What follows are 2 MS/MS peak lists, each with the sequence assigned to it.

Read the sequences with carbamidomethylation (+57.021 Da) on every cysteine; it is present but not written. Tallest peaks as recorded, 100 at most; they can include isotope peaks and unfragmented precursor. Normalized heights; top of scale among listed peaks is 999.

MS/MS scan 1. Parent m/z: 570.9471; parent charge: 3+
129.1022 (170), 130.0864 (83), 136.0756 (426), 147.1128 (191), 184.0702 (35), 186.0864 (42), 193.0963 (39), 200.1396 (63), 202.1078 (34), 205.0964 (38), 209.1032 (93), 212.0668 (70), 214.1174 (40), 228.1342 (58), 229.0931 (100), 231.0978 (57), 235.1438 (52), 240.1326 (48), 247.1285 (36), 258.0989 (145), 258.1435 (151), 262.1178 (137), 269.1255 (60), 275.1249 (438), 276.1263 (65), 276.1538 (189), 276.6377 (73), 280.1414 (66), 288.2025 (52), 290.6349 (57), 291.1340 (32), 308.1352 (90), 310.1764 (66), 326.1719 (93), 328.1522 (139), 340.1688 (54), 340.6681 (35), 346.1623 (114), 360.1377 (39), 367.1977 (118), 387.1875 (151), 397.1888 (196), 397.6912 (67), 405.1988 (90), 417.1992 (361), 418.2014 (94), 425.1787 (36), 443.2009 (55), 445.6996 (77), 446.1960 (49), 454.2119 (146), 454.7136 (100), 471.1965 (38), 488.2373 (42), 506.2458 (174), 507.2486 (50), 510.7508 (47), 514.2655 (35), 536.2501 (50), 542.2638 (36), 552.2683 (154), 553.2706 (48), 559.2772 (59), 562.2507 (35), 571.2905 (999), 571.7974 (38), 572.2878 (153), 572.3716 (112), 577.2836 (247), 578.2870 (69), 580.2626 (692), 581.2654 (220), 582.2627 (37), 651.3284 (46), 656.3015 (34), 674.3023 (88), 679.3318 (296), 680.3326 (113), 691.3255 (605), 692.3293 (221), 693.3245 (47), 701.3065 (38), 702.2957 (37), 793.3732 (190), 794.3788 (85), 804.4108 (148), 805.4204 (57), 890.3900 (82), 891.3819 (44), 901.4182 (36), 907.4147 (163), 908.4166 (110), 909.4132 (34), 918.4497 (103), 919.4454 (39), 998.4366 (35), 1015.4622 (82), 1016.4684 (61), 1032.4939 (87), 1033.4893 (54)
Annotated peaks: 147.11 y1+ +K; 276.15 y2+ +E; 405.20 y3+ +E; 506.25 y4+ +T; 577.28 y5+ +A; 691.33 y6+ +N; 804.41 y7+ +L; 918.45 y8+ +N; 1032.49 y9+ +N; 275.12 b2+ +HH; 346.16 b3+ +A; 417.20 b4+ +A; 209.10 b4++; 580.26 b5+ +Y; 290.63 b5++; 679.33 b6+ +V; 340.17 b6++; 793.37 b7+ +N; 397.19 b7++; 907.41 b8+ +N; 454.21 b8++; 510.75 b9++ +L; 129.10 y1-H2O+; 130.09 y1-NH3+; 258.14 y2-H2O+; 387.19 y3-H2O+; 488.24 y4-H2O+; 559.28 y5-H2O+; 280.14 y5-H2O++; 674.30 y6-NH3+; 901.42 y8-NH3+; 1015.46 y9-NH3+; 328.15 b3-H2O+; 562.25 b5-H2O+; 890.39 b8-NH3+; 445.70 b8-NH3++; 247.13 a2+; 552.27 a5+; 186.09 NA internal; 200.14 NL-CO internal; 214.12 VN internal; 228.13 NL internal; 229.09 NN internal; 231.10 TE internal; 360.14 TEE internal; 443.20 HAAY internal; 136.08 imm. Y; 276.13 b2+ iso1; 291.13 b5++ iso1; 340.67 b6++ iso1; 397.69 b7++ iso1; 418.20 b4+ iso1; 454.71 b8++ iso1; 507.25 y4+ iso1; 553.27 a5+ iso1; 578.29 y5+ iso1; 581.27 b5+ iso1; 680.33 b6+ iso1; 692.33 y6+ iso1; 794.38 b7+ iso1; 805.42 y7+ iso1; 908.42 b8+ iso1; 909.41 b8+ iso2; 919.45 y8+ iso1; 1016.47 y9-NH3+ iso1; 1033.49 y9+ iso1
Rank 1: HHAAYVNNLNATEEK
Posterior probability: 99%

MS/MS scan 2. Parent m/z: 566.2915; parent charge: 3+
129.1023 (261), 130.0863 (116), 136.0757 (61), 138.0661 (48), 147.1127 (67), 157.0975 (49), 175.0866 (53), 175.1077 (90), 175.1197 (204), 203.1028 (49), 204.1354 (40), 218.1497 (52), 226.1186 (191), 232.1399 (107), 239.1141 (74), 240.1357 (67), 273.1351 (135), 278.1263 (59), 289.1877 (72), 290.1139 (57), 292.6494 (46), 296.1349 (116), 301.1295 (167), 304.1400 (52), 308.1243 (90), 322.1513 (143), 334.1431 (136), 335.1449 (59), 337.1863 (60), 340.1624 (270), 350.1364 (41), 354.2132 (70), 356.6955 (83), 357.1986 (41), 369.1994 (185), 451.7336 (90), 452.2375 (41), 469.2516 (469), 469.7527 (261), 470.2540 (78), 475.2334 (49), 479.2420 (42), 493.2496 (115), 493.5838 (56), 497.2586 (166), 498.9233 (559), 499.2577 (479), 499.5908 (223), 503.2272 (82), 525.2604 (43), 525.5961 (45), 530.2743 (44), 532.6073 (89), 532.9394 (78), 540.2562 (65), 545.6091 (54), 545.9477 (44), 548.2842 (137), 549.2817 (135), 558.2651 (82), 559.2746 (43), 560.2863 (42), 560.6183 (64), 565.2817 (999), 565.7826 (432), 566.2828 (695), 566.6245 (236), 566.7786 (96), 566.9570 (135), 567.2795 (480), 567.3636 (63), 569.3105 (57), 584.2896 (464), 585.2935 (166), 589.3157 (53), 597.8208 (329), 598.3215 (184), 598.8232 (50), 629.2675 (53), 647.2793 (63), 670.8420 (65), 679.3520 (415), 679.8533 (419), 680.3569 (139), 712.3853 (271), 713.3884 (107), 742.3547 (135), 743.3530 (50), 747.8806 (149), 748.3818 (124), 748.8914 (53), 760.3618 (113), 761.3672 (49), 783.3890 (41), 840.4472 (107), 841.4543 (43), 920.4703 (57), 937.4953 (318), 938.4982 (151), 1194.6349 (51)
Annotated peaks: 175.12 y1+ +R; 232.14 y2+ +G; 369.20 y3+ +H; 497.26 y4+ +Q; 584.29 y5+ +S; 292.65 y5++; 712.39 y6+ +K; 356.70 y6++; 840.45 y7+ +Q; 937.50 y8+ +P; 469.25 y8++; 569.31 y10++ +SL; 1194.63 y11+ +G; 597.82 y11++; 679.35 y12++ +Y; 747.88 y13++ +H; 498.92 y13+++; 532.61 y14+++ +T; 203.10 b2+ +TT; 340.16 b3+ +H; 503.23 b4+ +Y; 647.28 b6+ +GS; 760.36 b7+ +L; 920.47 y8-NH3+; 670.84 y12-NH3++; 322.15 b3-H2O+; 629.27 b6-H2O+; 742.35 b7-H2O+; 548.28 b10-H2O++; 175.11 a2+; 475.23 a4+; 560.29 prec-H2O+++; 560.62 prec-NH3+++; 226.12 PQ internal; 239.11 TH internal; 273.14 HY-CO internal; 290.11 YGS-H2O internal; 301.13 HY internal; 308.12 YGS internal; 354.21 PQK internal; 136.08 imm. Y; 357.20 y6++ iso1; 469.75 y8++ iso1; 470.25 y8++ iso2; 499.26 y13+++ iso1; 499.59 y13+++ iso2; 532.94 y14+++ iso1; 585.29 y5+ iso1; 598.32 y11++ iso1; 598.82 y11++ iso2; 679.85 y12++ iso1; 680.36 y12++ iso2; 713.39 y6+ iso1; 743.35 b7-H2O+ iso1; 748.38 y13++ iso1; 761.37 b7+ iso1; 841.45 y7+ iso1; 938.50 y8+ iso1
Rank 1: TTHYGSLPQKSQHGR
Posterior probability: 99%

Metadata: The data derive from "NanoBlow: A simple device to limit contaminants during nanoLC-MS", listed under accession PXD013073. Derived from Mus musculus. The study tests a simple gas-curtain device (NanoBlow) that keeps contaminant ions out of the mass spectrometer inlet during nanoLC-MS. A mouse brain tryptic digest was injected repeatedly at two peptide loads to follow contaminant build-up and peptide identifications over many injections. Digestion protease: trypsin. These are HCD spectra acquired on Q Exactive.